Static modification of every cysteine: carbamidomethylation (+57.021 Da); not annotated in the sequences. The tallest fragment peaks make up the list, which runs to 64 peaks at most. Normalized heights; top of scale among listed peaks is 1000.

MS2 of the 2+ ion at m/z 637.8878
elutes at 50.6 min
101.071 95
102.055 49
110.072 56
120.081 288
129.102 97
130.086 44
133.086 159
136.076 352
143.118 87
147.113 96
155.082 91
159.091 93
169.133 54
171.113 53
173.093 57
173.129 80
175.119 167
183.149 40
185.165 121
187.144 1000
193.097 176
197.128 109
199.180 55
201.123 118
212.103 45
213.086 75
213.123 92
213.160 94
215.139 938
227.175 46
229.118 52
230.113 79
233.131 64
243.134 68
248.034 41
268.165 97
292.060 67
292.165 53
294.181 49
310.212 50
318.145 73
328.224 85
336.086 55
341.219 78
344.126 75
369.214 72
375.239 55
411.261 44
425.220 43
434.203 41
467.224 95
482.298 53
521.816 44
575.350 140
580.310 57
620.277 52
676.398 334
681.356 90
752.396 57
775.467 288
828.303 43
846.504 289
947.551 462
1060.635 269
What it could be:
* TLLTAVTSISLR - almost certain, 99%
Mods: none
Calculated mass: 1273.7606 Da
Mass error: +0.4 ppm
Matched intensity: 59%
Backbone bonds with an ion: 8 of 11
Precursor neutral mass: 1273.761 Da
Order not fixed by the main ion series: T1-L2, S8-I9, S10-L11
Peak annotations:
101.071 95 "none"
102.055 49 "none"
110.072 56 "none"
120.081 288 "none"
129.102 97 "none"
130.086 44 "none"
133.086 159 "none"
136.076 352 "none"
143.118 87 "internal-AV-CO"
147.113 96 "none"
155.082 91 "internal-TA-H2O"
159.091 93 "none"
169.133 54 "none"
171.113 53 "internal-AV"
173.093 57 "internal-TA"
173.129 80 "internal-VT-CO"
175.119 167 "y1"
183.149 40 "none"
185.165 121 "none"
187.144 1000 "a2"
193.097 176 "none"
197.128 109 "b2-H2O"
199.180 55 "internal-LL-CO"
201.123 118 "internal-VT"
212.103 45 "none"
213.086 75 "none"
213.123 92 "none"
213.160 94 "none"
215.139 938 "b2"
227.175 46 "internal-LL"
229.118 52 "none"
230.113 79 "none"
233.131 64 "none"
243.134 68 "none"
248.034 41 "none"
268.165 97 "none"
292.060 67 "none"
292.165 53 "none"
294.181 49 "none"
310.212 50 "b3-H2O"
318.145 73 "none"
328.224 85 "b3"
336.086 55 "none"
341.219 78 "none"
344.126 75 "none"
369.214 72 "none"
375.239 55 "y3"
411.261 44 "b4-H2O"
425.220 43 "none"
434.203 41 "none"
467.224 95 "none"
482.298 53 "b5-H2O"
521.816 44 "y10-H2O++"
575.350 140 "y5"
580.310 57 "none"
620.277 52 "none"
676.398 334 "y6"
681.356 90 "none"
752.396 57 "none"
775.467 288 "y7"
828.303 43 "none"
846.504 289 "y8"
947.551 462 "y9"
1060.635 269 "y10"

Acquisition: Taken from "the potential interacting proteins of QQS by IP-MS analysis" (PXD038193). Material from Arabidopsis thaliana was analysed. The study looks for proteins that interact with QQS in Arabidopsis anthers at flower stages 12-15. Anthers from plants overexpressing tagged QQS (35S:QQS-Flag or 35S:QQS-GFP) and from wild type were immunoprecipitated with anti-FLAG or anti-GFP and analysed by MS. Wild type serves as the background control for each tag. Sample details: material: anthers; time: flower stage 12-15; genotype: wild type; extract: anti-FLAG immunoprecipitation. Protease for the digest: trypsin. Recorded with HCD fragmentation (instrument: LTQ).